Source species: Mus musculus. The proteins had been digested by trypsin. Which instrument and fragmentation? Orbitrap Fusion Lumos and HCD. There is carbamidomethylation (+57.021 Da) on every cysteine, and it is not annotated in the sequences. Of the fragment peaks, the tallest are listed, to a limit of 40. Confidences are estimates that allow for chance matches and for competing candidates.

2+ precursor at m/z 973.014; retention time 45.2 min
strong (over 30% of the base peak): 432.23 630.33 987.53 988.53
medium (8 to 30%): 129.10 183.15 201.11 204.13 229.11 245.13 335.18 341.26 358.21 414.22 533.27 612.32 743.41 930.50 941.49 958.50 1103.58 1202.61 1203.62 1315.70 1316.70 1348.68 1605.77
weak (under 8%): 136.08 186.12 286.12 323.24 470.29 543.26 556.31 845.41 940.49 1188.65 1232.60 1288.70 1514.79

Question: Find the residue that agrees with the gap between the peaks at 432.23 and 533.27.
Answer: Observed 101.04, residue mass 101.05, matched to threonine (T).

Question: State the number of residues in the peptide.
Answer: It has 17 residues.

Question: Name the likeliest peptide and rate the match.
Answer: KLVEQCSLPFLPTPMGK
Confidence: 99%

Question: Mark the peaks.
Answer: y2+ (204.13); y3+ (335.18); y4+ (432.23); y5+ (533.27); y6+ (630.33); y7+ (743.41); y9+ (987.53); b3+ (341.26); b4+ (470.29); b7+ (845.41); b8+ (958.50); b10+ (1202.61); b11+ (1315.70); y1-H2O+ (129.10); y2-H2O+ (186.12); y4-H2O+ (414.22); y6-H2O+ (612.32); b3-H2O+ (323.24); b8-H2O+ (940.49); b8-NH3+ (941.49); a8+ (930.50); int. PF (245.13); int. PMG (286.12); int. LPF (358.21); int. PFLPT (556.31); y9+ M+1 (988.53); b10+ M+1 (1203.62)

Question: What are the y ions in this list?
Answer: y2, y3, y4, y5, y6, y7 and y9.

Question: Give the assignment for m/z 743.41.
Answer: The signal at m/z 743.41 is annotated y7+: the last 7 residues (LPTPMGK), charge 1+.